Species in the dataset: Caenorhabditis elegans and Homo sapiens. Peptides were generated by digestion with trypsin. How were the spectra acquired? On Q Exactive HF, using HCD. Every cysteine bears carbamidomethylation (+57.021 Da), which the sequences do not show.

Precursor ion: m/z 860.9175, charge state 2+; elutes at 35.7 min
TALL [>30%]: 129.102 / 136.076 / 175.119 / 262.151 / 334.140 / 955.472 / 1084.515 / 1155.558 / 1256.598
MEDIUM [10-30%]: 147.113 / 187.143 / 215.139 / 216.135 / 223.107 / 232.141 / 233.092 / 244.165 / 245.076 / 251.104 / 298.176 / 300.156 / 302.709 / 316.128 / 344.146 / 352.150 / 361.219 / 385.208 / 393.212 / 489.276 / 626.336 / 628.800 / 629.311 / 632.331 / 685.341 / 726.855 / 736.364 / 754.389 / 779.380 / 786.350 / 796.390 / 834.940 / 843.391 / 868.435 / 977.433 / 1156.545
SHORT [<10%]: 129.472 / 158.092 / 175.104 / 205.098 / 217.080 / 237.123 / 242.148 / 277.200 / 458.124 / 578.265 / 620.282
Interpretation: YSTLTAESNQHQSVR 99%
Modifications: none
Calculated mass: 1719.8176 Da
Precursor error: +1.6 ppm
Bond coverage: 13 of 14
From protein: V-type proton ATPase 116 kDa subunit a 1 (unc-32, P30628)
Organism: Caenorhabditis elegans
Neutral mass: 1719.820 Da
Order not shown by the fragments: S13-V14
Identified fragments: 136.076 imm Y | 158.092 y1-NH3 | 175.119 y1 | 187.143 internal TL-CO | 215.139 internal TL | 217.080 internal ES | 223.107 a2 | 233.092 b2-H2O | 251.104 b2 | 334.140 b3-H2O | 352.150 b3 | 361.219 y3 | 489.276 y4 | 620.282 y11-NH3(2+) | 626.336 y5 | 628.800 y11(2+) | 685.341 y12(2+) | 726.855 y13-H2O(2+) | 754.389 y6 | 779.380 y14(2+) | 868.435 y7 | 955.472 y8 | 1084.515 y9 | 1155.558 y10 | 1256.598 y11